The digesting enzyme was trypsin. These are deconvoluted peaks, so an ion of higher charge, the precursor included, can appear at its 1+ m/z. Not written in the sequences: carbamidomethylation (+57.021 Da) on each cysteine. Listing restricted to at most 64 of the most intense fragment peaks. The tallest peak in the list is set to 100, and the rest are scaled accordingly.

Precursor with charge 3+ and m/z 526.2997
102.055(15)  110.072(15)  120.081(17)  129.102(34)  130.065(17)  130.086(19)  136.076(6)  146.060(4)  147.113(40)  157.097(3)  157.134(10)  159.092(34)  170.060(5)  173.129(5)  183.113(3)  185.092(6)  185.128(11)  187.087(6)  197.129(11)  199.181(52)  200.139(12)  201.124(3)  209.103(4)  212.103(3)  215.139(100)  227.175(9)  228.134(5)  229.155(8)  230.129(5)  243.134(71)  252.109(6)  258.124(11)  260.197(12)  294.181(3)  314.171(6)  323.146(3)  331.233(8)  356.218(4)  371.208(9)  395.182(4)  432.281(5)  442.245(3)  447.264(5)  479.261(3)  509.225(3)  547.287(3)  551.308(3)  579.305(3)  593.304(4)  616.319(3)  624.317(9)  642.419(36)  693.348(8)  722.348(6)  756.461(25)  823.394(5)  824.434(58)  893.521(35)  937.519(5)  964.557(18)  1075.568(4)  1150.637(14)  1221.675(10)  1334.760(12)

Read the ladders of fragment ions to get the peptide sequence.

The precursor ion at m/z 526.2997 carries charge 3+, so its neutral mass is 1575.877 Da.

In the y series, reading runs from the C-terminus and begins at water plus a proton (19.018):
y1 147.113: +128.095 = K
y2 260.197: +113.084 = L/I
y3 331.233: +71.036 = A
y4 432.281: +101.048 = T
y6 642.419: +210.138 = a gap that may be L/I + P (this step gives no order)
y7 756.461: +114.042 = N
y8 893.521: +137.060 = H
y9 964.557: +71.036 = A
y10 1150.637: +186.080 = W
y11 1221.675: +71.038 = A
y12 1334.760: +113.085 = L/I
From the final y ion to the whole peptide (MH+): 242.12 = a gap that may be E + L/I, or K + N (this step gives no order)

b series read N-terminus first; origin at a proton (1.007):
b2 243.134: +242.127 = a gap that may be E + L/I, or K + N (this step gives no order)
b3 356.218: +113.084 = L/I

Together the steps give [242.127 Da]LAWAHN[210.138 Da]TALK, with each open stretch written as its mass. Mass does not tell L from I, so L stands for either.

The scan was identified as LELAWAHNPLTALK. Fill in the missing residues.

242.127: LE, 242.127 by calculation
210.138: PL, 210.137 by calculation
Calculated mass 1575.877 Da; observed 1575.877 Da.

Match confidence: 99%
Fragment annotation:
imm(E) 102.06
imm(H) 110.07
y(1)-H2O 129.10
y(1)-NH3 130.09
y(1) 147.11
internal LA-CO 157.13
imm(W) 159.09
internal LA 185.13
internal AH 209.10
internal NP 212.10
a(2) 215.14
internal AW-CO 230.13
b(2) 243.13
internal HN 252.11
internal AW 258.12
y(2) 260.20
internal ELA 314.17
internal AHN 323.15
y(3) 331.23
b(3) 356.22
internal LAW 371.21
internal WAH 395.18
y(4) 432.28
internal LAWA 442.25
y(8)^2 447.26
internal WAHN 509.23
y(6) 642.42
y(7) 756.46
y(8) 893.52
y(9) 964.56
y(10) 1150.64
y(11) 1221.68
y(12) 1334.76